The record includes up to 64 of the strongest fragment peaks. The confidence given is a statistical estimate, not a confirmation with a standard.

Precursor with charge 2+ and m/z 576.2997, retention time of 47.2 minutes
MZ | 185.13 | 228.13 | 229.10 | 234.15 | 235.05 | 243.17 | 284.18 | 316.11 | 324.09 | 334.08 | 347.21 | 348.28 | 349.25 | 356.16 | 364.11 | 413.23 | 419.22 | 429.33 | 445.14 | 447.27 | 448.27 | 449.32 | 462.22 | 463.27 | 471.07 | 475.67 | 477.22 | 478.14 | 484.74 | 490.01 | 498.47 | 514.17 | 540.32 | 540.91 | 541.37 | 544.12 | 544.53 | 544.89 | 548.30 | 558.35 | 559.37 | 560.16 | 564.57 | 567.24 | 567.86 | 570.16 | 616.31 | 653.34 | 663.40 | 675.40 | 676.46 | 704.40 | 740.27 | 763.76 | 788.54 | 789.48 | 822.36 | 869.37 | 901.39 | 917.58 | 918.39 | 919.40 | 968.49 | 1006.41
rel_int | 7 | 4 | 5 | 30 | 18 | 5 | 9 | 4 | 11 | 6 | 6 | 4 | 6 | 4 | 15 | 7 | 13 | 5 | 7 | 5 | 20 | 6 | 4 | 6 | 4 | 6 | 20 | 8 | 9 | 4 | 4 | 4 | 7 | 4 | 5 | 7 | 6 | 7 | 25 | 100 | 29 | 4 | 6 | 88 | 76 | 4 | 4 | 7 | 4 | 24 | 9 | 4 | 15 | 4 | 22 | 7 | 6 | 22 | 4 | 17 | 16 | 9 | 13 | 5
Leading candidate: M(+15.99)SELVQTISK
Estimated confidence: near certain, 99%
Theoretical neutral mass: 1150.5904 Da; Intensity explained: 50%; Backbone bonds with an ion: 6 of 9; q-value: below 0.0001; Organism: Prymnesium parvum; Stretches of unproven order: M1-S2, V5-Q6, S9-K10
Assigned peaks: 234.15 [y2], 347.21 [y3], 448.27 [y4], 675.40 [y6], 788.54 [y7], 917.58 [y8], 235.05 [b2], 364.11 [b3], 477.22 [b4], 704.40 [b6], 901.39 [b8-NH3], 548.30 [a5], 558.35 [y5-H2O or b5-H2O], 567.24 [prec-H2O²⁺], 478.14 [b4 M+1], 676.46 [y6 M+1], 789.48 [y7 M+1]

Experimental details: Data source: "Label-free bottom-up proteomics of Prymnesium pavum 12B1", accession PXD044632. Sample source (organism): Prymnesium parvum. Sample conditions: strain: 12B1; material: lyophilized cell pellet; extract: tryptic peptides (urea/SDS lysate). The enzyme used for digestion was trypsin. The fragmentation method was CID, and the measurements were made on Orbitrap Fusion. MS2 resolution: low (0.5 m/z tolerance).